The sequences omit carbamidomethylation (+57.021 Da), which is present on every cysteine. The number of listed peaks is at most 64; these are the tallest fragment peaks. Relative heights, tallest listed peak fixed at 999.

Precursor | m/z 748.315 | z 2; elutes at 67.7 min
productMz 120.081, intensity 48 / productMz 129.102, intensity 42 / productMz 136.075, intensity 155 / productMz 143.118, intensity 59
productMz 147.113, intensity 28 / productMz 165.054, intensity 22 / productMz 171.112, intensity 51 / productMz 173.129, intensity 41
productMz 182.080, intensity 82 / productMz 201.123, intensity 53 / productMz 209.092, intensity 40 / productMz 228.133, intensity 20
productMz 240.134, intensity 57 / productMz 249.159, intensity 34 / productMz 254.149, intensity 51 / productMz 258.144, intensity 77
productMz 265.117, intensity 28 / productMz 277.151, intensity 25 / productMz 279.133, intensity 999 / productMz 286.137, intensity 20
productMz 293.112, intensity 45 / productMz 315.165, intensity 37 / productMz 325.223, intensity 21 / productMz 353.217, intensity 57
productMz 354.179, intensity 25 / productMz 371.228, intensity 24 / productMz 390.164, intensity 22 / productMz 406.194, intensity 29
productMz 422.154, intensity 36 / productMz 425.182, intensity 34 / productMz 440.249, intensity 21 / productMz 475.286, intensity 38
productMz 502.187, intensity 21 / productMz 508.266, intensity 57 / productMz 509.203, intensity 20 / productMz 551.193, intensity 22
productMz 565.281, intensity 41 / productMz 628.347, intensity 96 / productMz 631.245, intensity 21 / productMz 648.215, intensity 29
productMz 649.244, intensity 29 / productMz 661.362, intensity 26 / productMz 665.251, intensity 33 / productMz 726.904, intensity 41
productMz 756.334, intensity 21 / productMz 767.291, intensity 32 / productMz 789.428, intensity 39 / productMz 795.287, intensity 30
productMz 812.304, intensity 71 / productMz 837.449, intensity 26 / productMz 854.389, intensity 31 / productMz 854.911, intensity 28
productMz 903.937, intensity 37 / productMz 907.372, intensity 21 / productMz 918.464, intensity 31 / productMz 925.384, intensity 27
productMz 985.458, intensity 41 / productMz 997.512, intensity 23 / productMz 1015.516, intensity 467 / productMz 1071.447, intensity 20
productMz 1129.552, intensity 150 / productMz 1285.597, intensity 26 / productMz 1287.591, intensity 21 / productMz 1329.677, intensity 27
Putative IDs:
1. YEEENFYLEPY, probability 98%
PTMs: none | Chemical formula: C71H90N12O24 | Calculated monoisotopic mass: 1494.6191 Da | Share of listed intensity explained: 43% | Bonds covered: 6 of 10 | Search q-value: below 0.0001 | From protein: Cytochrome b-c1 complex subunit 7 (UQCRB, P14927) | Residues: 84-94 | Taxon: Homo sapiens | Termini: one end was not made by the enzyme | Residues whose order the peaks leave open: Y1-E2, N5-F6, Y7-E9
Interpreted peaks:
120.081 → imm F
136.075 → imm Y
182.080 → y1
249.159 → int YL-CO
265.117 → a2
277.151 → int YL
279.133 → y2
293.112 → b2
390.164 → y3-H2O
406.194 → int YLE
422.154 → b3
425.182 → int NFY
551.193 → b4
648.215 → b5-NH3
795.287 → b6-NH3
812.304 → b6

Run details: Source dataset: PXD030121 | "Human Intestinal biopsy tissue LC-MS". organism=Homo sapiens. Sample conditions: material: colon biopsy tissue; clinical group: severe ulcerative colitis; treatment: none (no infliximab history). The enzyme used for digestion was trypsin. Precursors were fragmented using HCD; instrument: Orbitrap Exploris 480.